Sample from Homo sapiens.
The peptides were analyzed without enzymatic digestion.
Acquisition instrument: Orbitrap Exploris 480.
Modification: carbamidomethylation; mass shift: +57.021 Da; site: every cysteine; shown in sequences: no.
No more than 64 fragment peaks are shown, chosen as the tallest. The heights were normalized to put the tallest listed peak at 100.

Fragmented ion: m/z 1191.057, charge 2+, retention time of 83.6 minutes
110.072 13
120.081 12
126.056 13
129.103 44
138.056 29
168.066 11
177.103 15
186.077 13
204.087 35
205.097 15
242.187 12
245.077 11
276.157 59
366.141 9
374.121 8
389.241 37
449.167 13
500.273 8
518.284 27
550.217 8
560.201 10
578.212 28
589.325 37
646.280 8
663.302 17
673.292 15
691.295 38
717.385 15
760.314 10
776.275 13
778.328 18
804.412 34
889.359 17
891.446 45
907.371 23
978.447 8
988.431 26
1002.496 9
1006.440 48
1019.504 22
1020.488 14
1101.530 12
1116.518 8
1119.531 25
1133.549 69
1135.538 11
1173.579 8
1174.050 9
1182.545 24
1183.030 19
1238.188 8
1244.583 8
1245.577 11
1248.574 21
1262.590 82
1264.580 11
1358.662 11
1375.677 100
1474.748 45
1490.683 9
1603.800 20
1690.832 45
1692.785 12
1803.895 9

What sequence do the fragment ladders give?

The precursor is at m/z 1191.057, its charge is 2+, and its neutral mass is 2380.099 Da.

y ladder (C-terminus first), start = water + proton (19.018):
y2 276.157: +257.139 = perhaps E + K, or R + T (order unknown)
y3 389.241: +113.084 = L/I
y4 518.284: +129.043 = E
y5 589.325: +71.041 = A
y6 717.385: +128.060 = Q
y7 804.412: +87.027 = S
y8 891.446: +87.034 = S
y9 1019.504: +128.058 = Q
y10 1133.549: +114.045 = N
y11 1262.590: +129.041 = E
y12 1375.677: +113.087 = L/I
y13 1474.748: +99.071 = V
y14 1603.800: +129.052 = E
y15 1690.832: +87.032 = S
Last y ion to whole peptide (MH+): 690.27 = a gap of unknown composition

b ions read from the N-terminal end; the starting point is a proton (1.007):
b2 205.097: +204.090 = perhaps F + G (order unknown)
b4 449.167: +244.070 = perhaps D + E, or M(+15.99) + P (order unknown)
b5 578.212: +129.045 = E
b6 691.295: +113.083 = L/I
b7 778.328: +87.033 = S
b8 907.371: +129.043 = E
b9 1006.440: +99.069 = V
b10 1119.531: +113.091 = L/I
b11 1248.574: +129.043 = E
b13 1490.683: +242.109 = perhaps E + L/I, or N + Q (order unknown)

Partial sequence: <204.090><244.070>ELSEVLENQSSQAEL<257.139>. L stands for leucine or isoleucine, which have the same mass.

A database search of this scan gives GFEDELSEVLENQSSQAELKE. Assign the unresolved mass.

204.090: GF, 204.090 by calculation
244.070: ED, 244.070 by calculation
257.139: KE, 257.138 by calculation
Peptide mass: 2380.092 Da (calculated).

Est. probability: 99%
Fragment ions:
mz,ion
120.081,immonium F
177.103,a(2)
205.097,b(2)
242.187,internal LK
245.077,internal ED
276.157,y(2)
374.121,internal EDE
389.241,y(3)
449.167,b(4)
500.273,y(4)-H2O
518.284,y(4)
550.217,a(5)
560.201,b(5)-H2O
578.212,b(5)
589.325,y(5)
663.302,a(6)
673.292,b(6)-H2O
691.295,b(6)
717.385,y(6)
760.314,b(7)-H2O
778.328,b(7)
804.412,y(7)
889.359,b(8)-H2O
891.446,y(8)
907.371,b(8)
978.447,a(9)
988.431,b(9)-H2O
1006.440,b(9)
1019.504,y(9)
1116.518,y(10)-NH3
1119.531,b(10)
1133.549,y(10)
1182.545,precursor-NH3 2+
1244.583,y(11)-H2O
1245.577,y(11)-H2O iso1
1248.574,b(11)
1262.590,y(11)
1375.677,y(12)
1474.748,y(13)
1490.683,b(13)
1603.800,y(14)
1690.832,y(15)
1803.895,y(16)